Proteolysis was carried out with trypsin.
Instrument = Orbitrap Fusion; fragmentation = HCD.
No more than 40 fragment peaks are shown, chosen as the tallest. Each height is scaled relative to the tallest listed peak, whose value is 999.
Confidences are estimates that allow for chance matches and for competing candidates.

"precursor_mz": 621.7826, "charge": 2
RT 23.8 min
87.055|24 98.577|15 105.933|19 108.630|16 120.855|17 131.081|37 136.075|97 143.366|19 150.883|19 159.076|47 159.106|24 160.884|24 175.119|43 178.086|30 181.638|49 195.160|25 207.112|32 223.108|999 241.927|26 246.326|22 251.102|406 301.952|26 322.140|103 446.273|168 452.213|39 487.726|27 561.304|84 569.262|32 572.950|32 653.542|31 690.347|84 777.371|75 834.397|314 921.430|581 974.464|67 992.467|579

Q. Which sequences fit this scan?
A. SYASGSEDGTIR
P(correct): 99%
Next best: nothing close

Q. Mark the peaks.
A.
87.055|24 [none] 98.577|15 [none] 105.933|19 [none] 108.630|16 [none] 120.855|17 [none] 131.081|37 [internal AS-CO] 136.075|97 [imm(Y)] 143.366|19 [none] 150.883|19 [none] 159.076|47 [internal AS] 159.106|24 [none] 160.884|24 [none] 175.119|43 [y1] 178.086|30 [none] 181.638|49 [none] 195.160|25 [none] 207.112|32 [none] 223.108|999 [a2] 241.927|26 [none] 246.326|22 [none] 251.102|406 [b2] 301.952|26 [none] 322.140|103 [b3] 446.273|168 [y4] 452.213|39 [y9-H2O^2] 487.726|27 [y10-H2O^2] 561.304|84 [y5] 569.262|32 [y11-H2O^2] 572.950|32 [none] 653.542|31 [none] 690.347|84 [y6] 777.371|75 [y7] 834.397|314 [y8] 921.430|581 [y9] 974.464|67 [y10-H2O] 992.467|579 [y10]

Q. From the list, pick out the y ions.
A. y1, y4, y5, y6, y7, y8, y9 and y10.